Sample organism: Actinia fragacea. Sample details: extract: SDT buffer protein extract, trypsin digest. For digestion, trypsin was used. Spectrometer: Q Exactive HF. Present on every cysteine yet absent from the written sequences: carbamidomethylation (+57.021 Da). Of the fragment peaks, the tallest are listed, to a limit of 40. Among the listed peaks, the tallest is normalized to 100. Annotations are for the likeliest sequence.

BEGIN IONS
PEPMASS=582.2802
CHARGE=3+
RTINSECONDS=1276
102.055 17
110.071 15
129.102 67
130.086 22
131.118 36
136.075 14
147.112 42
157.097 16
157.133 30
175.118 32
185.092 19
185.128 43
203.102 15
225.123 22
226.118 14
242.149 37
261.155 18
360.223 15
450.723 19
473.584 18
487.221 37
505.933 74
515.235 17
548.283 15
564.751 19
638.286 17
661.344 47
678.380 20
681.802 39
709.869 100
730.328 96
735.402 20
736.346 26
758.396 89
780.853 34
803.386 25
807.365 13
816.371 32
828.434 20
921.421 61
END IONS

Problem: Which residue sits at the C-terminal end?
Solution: R (arginine).

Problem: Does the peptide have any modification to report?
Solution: The answer is no.

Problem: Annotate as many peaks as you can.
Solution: y1 +R 175.118; y9^2 564.751; y10^2 +F 638.286; y11^2 +S 681.802; y12^2 +P 730.328; y13^2 +T 780.853; y14^2 +A 816.371; b2 +IA 185.128; y8-H2O^2 487.221; y14-H2O^2 807.365; a2 157.133; immonium E 102.055; immonium H 110.071

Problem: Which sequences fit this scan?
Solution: IATPSFHASEEDRER
Posterior probability: 0.99

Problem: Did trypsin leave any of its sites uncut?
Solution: Yes, 1; the enzyme did not cut after R13.

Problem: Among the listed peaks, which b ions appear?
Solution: b2.